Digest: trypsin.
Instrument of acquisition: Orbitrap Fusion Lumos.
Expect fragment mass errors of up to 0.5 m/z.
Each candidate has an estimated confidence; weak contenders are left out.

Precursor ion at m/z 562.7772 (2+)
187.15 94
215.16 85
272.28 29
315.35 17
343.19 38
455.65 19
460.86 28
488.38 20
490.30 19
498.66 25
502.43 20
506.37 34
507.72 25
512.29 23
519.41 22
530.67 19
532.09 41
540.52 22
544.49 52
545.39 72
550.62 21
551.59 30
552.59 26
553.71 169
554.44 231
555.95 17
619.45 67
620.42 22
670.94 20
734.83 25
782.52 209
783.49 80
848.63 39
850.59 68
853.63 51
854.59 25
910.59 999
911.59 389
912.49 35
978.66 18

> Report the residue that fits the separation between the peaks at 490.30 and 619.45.
The separation is 129.15, consistent with glutamate (E) at residue mass 129.04.

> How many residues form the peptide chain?
10 amino acid residues.

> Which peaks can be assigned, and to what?
ion	m/z
y4	490.30
y5 +E	619.45
y6 +Y	782.52
y7 +A	853.63
y8 +G	910.59
b2 +TL	215.16
b3 +G	272.28
b4 +A	343.19
b5 +Y	506.37
b9	978.66
b5-H2O	488.38
a2	187.15
p-H2O(2+)	553.71
y5 M+1	620.42
y6 M+1	783.49
y7 M+1	854.59
y8 M+1	911.59

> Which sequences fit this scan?
  TLGAYEDVEK (confidence 0.99)

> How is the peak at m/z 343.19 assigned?
That's b4 at m/z 343.19, in other words the first 4 residues (TLGA), charge 1+.